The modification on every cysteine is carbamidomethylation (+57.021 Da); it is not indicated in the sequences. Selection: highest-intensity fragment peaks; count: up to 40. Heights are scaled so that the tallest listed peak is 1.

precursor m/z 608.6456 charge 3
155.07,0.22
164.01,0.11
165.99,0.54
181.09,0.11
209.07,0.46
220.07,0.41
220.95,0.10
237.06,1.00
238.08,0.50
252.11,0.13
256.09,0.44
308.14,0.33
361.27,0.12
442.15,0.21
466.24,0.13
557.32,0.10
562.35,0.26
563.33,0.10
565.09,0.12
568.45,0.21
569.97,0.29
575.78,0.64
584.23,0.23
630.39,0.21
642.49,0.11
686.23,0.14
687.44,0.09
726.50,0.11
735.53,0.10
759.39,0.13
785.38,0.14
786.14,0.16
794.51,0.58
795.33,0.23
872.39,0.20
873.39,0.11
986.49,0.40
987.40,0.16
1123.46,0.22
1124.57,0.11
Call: VHAAADK(+8)HNSVEDSVTK(+8) [99%]
Modified residues: a heavy SILAC label on K7 and a heavy SILAC label on K17 | Chemical formula: C63[13C]12H122N20[15N]4O28 | Calculated mass: 1822.9144 Da | Precursor mass error: +0.3 ppm | Matched intensity: 66% | Backbone bonds with an ion: 14 of 16 | Species: Homo sapiens | Precursor neutral mass: 1822.915 Da | Order not fixed by the main ion series: A4-D6
Peak identities: 155.07 is y_1, 256.09 is y_2, 442.15 is y_4, 557.32 is y_5, 686.23 is y_6, 785.38 is y_7, 872.39 is y_8, 986.49 is y_9, 1123.46 is y_10, 562.35 is y_10++, 630.39 is y_11++, 794.51 is y_15++, 575.78 is y_16+++, 237.06 is b_2, 308.14 is b_3, 565.09 is b_6, 569.97 is b_11++, 735.53 is b_14++, 726.50 is b_14-H2O++, 209.07 is a_2, 873.39 is y_8 iso1, 987.40 is y_9 iso1, 1124.57 is y_10 iso1

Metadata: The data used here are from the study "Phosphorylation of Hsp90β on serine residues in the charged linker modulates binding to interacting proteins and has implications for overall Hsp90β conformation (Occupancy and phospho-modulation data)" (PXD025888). The sample comes from Homo sapiens. The mass spectrometer was Orbitrap Fusion. Fragment tolerance: 0.5 m/z.